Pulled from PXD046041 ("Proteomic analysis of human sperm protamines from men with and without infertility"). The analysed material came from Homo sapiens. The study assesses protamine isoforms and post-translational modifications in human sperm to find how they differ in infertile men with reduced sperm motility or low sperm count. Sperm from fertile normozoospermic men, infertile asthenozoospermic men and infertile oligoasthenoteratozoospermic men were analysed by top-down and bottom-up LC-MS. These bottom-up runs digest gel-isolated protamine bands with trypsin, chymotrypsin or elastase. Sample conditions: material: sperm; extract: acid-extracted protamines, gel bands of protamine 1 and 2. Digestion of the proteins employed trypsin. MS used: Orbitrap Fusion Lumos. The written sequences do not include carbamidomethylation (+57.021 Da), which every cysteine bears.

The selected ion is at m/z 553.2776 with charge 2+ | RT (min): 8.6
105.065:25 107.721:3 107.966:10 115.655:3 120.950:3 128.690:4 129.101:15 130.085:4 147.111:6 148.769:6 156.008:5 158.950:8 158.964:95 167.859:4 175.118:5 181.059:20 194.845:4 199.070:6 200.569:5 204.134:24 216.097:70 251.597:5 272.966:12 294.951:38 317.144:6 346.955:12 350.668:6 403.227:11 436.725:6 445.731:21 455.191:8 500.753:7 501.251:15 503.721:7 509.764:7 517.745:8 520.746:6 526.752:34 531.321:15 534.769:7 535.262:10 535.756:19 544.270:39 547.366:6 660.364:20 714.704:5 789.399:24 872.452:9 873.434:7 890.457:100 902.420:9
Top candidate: SQTEEKAQGK
Match confidence: high
Mods: none | Chemical formula: C44H76N14O19 | Protein: Semenogelin-1 (SEMG1, P04279) | Residues: 316-325 | Organism: Homo sapiens | Peptide ends: one end was not made by the enzyme | Order not shown by the fragments: A7-Q8
Peaks accounted for:
| m/z | ion |
|---|---|
| 129.10 | y1-H2O |
| 130.09 | y1-NH3 |
| 147.11 | y1 |
| 199.07 | b2-NH3 |
| 204.13 | y2 |
| 216.10 | b2 |
| 317.14 | b3 |
| 403.23 | y4 |
| 436.73 | y8-H2O++ |
| 445.73 | y8++ |
| 500.75 | y9-H2O++ |
| 501.25 | y9-NH3++ |
| 509.76 | y9++ |
| 531.32 | y5 |
| 544.27 | prec-H2O++ |
| 660.36 | y6 |
| 789.40 | y7 |
| 872.45 | y8-H2O |
| 873.43 | y8-NH3 |
| 890.46 | y8 |
| 902.42 | b8 |